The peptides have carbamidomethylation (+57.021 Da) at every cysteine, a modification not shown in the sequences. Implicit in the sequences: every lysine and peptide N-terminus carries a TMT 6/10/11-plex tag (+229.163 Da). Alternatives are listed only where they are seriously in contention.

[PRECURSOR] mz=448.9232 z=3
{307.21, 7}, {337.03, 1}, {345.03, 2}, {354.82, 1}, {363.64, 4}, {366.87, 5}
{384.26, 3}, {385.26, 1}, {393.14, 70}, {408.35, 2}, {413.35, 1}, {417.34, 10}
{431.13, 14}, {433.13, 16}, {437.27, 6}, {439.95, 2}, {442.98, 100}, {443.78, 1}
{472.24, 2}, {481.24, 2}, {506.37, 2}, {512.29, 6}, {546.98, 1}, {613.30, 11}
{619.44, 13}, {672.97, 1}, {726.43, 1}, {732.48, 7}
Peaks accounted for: 384.26 -> y3; 512.29 -> y4; 613.30 -> y5; 307.21 -> y5 2+; 726.43 -> y6; 363.64 -> y6 2+; 619.44 -> b3; 732.48 -> b4; 366.87 -> b4 2+; 417.34 -> b5 2+; 408.35 -> b5-H2O 2+; 442.98 -> prec-H2O 3+; 385.26 -> y3 M+1
Likeliest peptide: LYLLTQMPH (99%)
Modifications: only the fixed ones; Mass error: +0.3 ppm; Matched intensity: 58%; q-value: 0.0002; Source protein: TRPM8 channel-associated factor 1 (TCAF1, Q9Y4C2); Location: 913-921; Taxon: Homo sapiens; Neutral mass: 1343.748 Da; Stretches of unproven order: L1-L3, M7-H9

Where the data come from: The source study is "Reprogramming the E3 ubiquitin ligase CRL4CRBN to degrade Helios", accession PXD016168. Taxon: Homo sapiens. Sample details: run type: fraction series; strain: Jurkat; material: cells; health: T-cell acute lymphoblastic leukemia cell line; time: 4 hours; tmt channels: vehicle (DMSO) x3, ALV1 1 µM, ALV2 1 µM; fraction: 16. Proteolysis was carried out with trypsin. Instrument: Orbitrap Fusion Lumos (fragmentation by CID). Fragments were measured at unit resolution, so match them within 0.5 m/z.